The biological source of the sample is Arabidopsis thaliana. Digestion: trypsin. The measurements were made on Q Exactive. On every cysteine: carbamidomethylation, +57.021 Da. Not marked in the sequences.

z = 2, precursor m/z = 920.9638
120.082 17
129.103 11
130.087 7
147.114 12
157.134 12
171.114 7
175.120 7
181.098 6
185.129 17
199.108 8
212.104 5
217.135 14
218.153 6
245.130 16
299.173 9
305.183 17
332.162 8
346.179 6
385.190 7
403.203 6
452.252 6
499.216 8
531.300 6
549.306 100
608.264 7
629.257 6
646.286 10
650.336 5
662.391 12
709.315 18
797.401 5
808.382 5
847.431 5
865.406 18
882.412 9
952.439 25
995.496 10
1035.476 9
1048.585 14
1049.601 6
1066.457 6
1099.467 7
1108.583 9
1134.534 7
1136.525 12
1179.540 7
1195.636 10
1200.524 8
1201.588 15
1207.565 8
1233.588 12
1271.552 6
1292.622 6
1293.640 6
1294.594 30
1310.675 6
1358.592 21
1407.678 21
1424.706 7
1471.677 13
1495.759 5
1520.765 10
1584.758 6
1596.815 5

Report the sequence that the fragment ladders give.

The 2+ precursor ion, m/z 920.9638, has neutral mass 1839.913 Da.

Reading the y ions from the C-terminus, with water plus a proton (19.018) as the start:
y1 147.114: +128.096 = K
y2 218.153: +71.039 = A
y3 305.183: +87.030 = S
y4 452.252: +147.069 = F
y5 549.306: +97.054 = P
y6 662.391: +113.085 = L/I
y 1048.585: +386.194 = a gap that this step does not resolve
y 1195.636: +147.051 = F
y 1310.675: +115.039 = D
y 1424.706: +114.031 = N
y 1495.759: +71.053 = A
y 1596.815: +101.056 = T
From the last y ion to the intact peptide (MH+): 244.11 = possibly F + P, or L/I + M, or M(+15.99) + P (order not shown)

The b series is read from the N-terminus and starts from a proton (1.007):
b2 245.130: +244.123 = possibly F + P, or L/I + M (order not shown)
b3 346.179: +101.049 = T
b 646.286: +300.107 = possibly H + Y, or N + W (order not shown)
b 1066.457: +420.171 = a gap that this step does not resolve
b 1179.540: +113.083 = L/I
b 1292.622: +113.082 = L/I

Given the precursor mass, the b ion at 1066.457 and the y ion at 1048.585 break bonds that are 273.11 apart: possibly C(+57.02) + L/I, or S + W (order not shown)

Combined: <gap 244.123>TANDF<gap 273.11>LLPFSAK. These steps give only the mass of each gap. Read L as L or I.

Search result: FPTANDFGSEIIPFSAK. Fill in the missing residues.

FP weighs 244.121, for the gap of 244.123.
GSE weighs 273.096, for the gap of 273.11.
The peptide's calculated mass is 1839.904 Da.

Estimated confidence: 0.99
Assignments: {"Imm-F": 120.08, "y1-H2O": 129.10, "y1-NH3": 130.09, "y1": 147.11, "int(PT-CO)": 171.11, "int(PT-H2O)": 181.10, "int(PT)": 199.11, "a2": 217.14, "y2": 218.15, "b2": 245.13, "y3": 305.18, "int(PFS)": 332.16, "b3": 346.18, "int(PFSA)": 403.20, "y4": 452.25, "int(PTAND)": 499.22, "y5-H2O": 531.30, "y5": 549.31, "b6-NH3": 629.26, "b6": 646.29, "y6": 662.39, "y16(2+)": 847.43, "y10": 1048.59, "b10": 1066.46, "b11": 1179.54, "y11": 1195.64, "b12": 1292.62, "y12-NH3": 1293.64, "y12": 1310.68, "y13-NH3": 1407.68, "y13": 1424.71, "y14": 1495.76, "y15": 1596.82}